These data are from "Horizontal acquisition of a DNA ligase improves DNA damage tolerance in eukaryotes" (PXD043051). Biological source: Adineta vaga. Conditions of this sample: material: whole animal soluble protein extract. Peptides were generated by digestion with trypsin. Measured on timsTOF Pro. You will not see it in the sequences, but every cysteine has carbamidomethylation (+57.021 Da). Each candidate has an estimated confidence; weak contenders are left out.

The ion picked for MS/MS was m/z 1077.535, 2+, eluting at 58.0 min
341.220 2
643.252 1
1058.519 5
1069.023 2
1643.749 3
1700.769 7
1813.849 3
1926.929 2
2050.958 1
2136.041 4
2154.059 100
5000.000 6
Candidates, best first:
1) LNLIGPCAEQPQYNMLHR, probable, 90%
Mods: only the fixed ones
Molecular formula: C93H148N28O27S2
Theoretical neutral mass: 2153.0510 Da
Matched intensity: 91%
Measured neutral mass: 2153.055 Da
Peak annotations: 341.220 b3, 1058.519 y8, 1069.023 prec-NH3++, 1643.749 y13, 1700.769 y14, 1813.849 y15, 1926.929 y16, 2154.059 prec